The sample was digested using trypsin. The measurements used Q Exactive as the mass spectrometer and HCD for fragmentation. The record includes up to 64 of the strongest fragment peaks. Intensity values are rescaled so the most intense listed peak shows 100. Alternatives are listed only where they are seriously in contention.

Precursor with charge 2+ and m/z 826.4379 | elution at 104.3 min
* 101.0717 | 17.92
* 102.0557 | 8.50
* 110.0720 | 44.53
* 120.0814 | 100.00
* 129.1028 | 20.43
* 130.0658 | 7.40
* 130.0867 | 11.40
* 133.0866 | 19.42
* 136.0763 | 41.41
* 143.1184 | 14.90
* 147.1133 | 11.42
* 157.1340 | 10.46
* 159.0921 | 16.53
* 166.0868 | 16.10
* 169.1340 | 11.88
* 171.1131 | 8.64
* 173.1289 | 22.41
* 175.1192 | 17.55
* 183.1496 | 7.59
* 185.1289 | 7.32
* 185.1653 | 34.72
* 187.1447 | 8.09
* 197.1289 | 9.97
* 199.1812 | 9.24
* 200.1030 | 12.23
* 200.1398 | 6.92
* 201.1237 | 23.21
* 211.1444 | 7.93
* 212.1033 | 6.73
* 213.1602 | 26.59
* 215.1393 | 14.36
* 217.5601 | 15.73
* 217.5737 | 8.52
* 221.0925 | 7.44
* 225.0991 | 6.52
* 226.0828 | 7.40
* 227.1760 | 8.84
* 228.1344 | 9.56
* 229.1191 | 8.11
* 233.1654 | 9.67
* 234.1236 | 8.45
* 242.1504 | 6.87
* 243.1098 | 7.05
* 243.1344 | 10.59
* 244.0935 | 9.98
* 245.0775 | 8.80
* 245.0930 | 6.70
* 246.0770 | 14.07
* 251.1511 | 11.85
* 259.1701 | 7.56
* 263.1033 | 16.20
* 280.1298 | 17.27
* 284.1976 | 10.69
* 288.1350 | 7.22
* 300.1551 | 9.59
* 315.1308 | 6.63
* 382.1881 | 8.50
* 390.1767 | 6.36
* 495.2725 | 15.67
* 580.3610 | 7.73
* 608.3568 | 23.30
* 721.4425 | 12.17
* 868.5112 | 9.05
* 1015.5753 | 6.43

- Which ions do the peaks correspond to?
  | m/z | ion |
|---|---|
| 166.0868 | y1 |
| 280.1298 | y2 |
| 211.1444 | b2 |
| 495.2725 | b4 |
| 608.3568 | b5 |
| 721.4425 | b6 |
| 868.5112 | b7 |
| 1015.5753 | b8 |
| 263.1033 | y2-NH3 |
| 390.1767 | y3-H2O |
| 183.1496 | a2 |
| 580.3610 | a5 |
| 382.1881 | internal-PFH |
| 101.0717 | imm Q |
| 110.0720 | imm H |
| 120.0814 | imm F |

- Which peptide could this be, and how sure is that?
  * LPFHLIFFGTAQNF (prob. 99%)

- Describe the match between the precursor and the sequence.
  The m/z calculates to 826.4352, so the error is +3.3 ppm.